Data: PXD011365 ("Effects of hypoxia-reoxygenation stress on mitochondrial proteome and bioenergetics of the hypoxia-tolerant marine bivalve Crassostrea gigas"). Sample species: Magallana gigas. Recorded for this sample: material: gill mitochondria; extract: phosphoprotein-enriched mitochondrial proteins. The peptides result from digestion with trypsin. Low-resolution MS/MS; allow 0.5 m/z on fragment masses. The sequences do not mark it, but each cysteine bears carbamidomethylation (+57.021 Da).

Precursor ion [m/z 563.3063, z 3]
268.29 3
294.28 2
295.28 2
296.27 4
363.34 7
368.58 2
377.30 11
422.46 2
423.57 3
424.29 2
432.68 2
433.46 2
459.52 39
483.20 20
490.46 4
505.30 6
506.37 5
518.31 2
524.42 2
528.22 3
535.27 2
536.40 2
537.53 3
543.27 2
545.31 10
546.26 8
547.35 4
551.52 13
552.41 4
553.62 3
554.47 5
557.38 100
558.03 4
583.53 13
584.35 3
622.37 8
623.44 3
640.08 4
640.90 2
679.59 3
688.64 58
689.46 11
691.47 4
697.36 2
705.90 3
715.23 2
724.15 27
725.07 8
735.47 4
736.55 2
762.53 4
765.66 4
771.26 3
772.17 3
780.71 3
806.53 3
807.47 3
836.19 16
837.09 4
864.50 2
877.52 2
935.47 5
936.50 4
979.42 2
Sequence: QLAPIWDELAEKFK (high)
Molecular formula: C80H122N18O22
Theoretical neutral mass: 1686.8981 Da
Precursor error: -0.6 ppm
Matched intensity: 62%
Bonds covered: 10 of 13
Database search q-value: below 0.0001
Measured neutral mass: 1686.897 Da
Order not shown by the fragments: Q1-L2, E11-K12, F13-K14
Peak labels:
m/z 294.28: y2
m/z 459.52: y11^3
m/z 483.20: y12^3
m/z 490.46: y8^2
m/z 505.30: b5-H2O
m/z 551.52: y4
m/z 552.41: y4 M+1
m/z 557.38: precursor-H2O^3
m/z 583.53: y9^2
m/z 622.37: y5
m/z 623.44: y5 M+1
m/z 640.08: y10^2
m/z 688.64: y11^2
m/z 724.15: y12^2
m/z 735.47: y6
m/z 864.50: y7
m/z 979.42: y8